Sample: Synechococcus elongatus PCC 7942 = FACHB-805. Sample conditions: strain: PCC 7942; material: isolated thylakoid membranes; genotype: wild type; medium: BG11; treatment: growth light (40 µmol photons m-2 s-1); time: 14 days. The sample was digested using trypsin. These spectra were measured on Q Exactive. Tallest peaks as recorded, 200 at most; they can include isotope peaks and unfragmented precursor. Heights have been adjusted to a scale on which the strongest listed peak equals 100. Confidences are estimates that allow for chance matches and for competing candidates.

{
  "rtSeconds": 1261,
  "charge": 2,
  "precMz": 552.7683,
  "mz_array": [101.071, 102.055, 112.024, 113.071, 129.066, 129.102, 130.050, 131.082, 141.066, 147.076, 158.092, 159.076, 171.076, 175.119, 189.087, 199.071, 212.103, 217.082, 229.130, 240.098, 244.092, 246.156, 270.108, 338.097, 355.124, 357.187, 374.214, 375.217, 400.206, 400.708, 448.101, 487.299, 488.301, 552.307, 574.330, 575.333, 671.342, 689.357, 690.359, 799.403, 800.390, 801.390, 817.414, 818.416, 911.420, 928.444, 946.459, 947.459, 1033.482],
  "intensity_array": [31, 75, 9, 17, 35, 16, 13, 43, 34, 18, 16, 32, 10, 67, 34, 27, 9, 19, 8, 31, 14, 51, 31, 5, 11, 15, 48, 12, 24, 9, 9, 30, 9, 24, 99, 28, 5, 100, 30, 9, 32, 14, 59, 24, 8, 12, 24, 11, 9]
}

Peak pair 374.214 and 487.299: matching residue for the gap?
Gap: 113.085 | Match: leucine or isoleucine (L/I) | Residue mass: 113.084

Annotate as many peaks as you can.
y1 +R = 175.119 | y2 +A = 246.156 | y3 +Q = 374.214 | y4 +L = 487.299 | y5 +S = 574.330 | y6 +D = 689.357 | y7 +Q = 817.414 | y8 +E = 946.459 | y9 +S = 1033.482 | b2 +AS = 159.076 | y1-17 = 158.092 | y2-17 = 229.130 | y3-17 = 357.187 | y6-18 = 671.342 | y7-18 = 799.403 | y7-17 = 800.390 | y7-18^2 = 400.206 | y8-18 = 928.444 | b2-18 = 141.066 | b3-18 = 270.108 | a2 = 131.082 | internal SE-28 = 189.087 | internal SE-18 = 199.071 | internal SE = 217.082 | internal QD = 244.092 | imm Q = 101.071 | imm E = 102.055 | y3+i = 375.217 | y7-18^2+i = 400.708 | y4+i = 488.301 | y5+i = 575.333 | y6+i = 690.359 | y7-17+i = 801.390 | y7+i = 818.416 | y8+i = 947.459

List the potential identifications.
ASEQDSLQAR (prob. 99%)

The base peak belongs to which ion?
The ion y6 accounts for m/z 689.357: the last 6 residues (DSLQAR), charge 1+.

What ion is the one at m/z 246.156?
The identity of the m/z 246.156 peak is y2: the last 2 residues (AR), charge 1+.

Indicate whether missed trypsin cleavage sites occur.
The peptide contains none.

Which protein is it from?
Mg-protoporphyrin IX chelatase (Synpcc7942_0583, Q31QQ4), residues 246 to 255.